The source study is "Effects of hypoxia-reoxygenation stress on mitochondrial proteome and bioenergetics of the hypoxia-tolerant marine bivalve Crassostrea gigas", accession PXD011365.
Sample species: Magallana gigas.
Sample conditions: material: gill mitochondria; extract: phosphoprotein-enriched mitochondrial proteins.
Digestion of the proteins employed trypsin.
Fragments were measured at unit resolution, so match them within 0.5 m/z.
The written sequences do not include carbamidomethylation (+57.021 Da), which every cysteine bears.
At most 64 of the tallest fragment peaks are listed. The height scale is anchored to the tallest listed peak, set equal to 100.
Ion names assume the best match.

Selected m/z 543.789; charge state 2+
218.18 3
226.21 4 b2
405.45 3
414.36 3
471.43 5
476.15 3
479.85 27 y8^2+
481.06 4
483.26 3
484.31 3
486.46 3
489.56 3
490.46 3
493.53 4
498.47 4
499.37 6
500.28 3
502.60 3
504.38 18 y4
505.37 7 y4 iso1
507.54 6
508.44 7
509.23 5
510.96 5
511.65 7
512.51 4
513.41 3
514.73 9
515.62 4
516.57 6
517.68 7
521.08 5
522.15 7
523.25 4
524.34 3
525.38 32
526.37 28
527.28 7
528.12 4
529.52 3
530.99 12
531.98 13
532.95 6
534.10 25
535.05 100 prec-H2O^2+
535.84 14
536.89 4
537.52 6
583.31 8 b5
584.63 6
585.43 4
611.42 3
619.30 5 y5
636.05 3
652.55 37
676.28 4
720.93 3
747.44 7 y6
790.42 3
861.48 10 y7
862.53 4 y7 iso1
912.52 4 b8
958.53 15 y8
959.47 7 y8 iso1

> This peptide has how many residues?
Peptide length = 9 residues.

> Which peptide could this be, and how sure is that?
KPNQDVMVR
Confidence in the match: 99%
Other contenders: none